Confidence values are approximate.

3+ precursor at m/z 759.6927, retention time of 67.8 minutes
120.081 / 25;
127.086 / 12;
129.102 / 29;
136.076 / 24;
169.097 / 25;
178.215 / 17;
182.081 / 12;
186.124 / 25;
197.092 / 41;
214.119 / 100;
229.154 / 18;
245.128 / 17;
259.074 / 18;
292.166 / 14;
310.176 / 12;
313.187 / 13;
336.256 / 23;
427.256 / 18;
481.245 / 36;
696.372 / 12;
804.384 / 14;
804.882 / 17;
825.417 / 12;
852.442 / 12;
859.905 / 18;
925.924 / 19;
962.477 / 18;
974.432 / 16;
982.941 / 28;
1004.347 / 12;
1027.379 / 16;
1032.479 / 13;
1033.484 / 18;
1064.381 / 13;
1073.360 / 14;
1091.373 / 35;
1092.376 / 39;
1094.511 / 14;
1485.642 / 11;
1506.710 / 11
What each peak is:
  481.245 y4
  696.372 y6 +SK
  825.417 y7 +E
  962.477 y8 +H
  1506.710 y13
  804.384 y14++ +T
  925.924 y16++ +DQ
  982.941 y17++ +N
  1032.479 y18++ +V
  214.119 b2 +VN
  313.187 b3 +V
  1094.511 b19++
  974.432 y17-NH3++
  197.092 b2-NH3
  186.124 a2
  245.128 internal-PF
  120.081 immonium F
  804.882 y14++ isotope
Top candidate: VNVNDQTNEGIMHESKPFFA [almost certain, 99%]
Modified residues: none; Calculated mass: 2276.0532 Da; Backbone bonds with an ion: 10 of 19; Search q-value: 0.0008; Organism: Homo sapiens; Stretches of unproven order: V1-N2, D5-Q6, N8-M12, S15-K16, P17-F19

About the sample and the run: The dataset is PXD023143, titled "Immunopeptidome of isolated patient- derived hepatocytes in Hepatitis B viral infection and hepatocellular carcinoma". The sample was obtained from Homo sapiens. Sample conditions: extract: HLA-I bound peptides (immunoprecipitation). No protease digestion was performed before the peptides were measured. MS instrument: Orbitrap Fusion Lumos | fragmentation: HCD.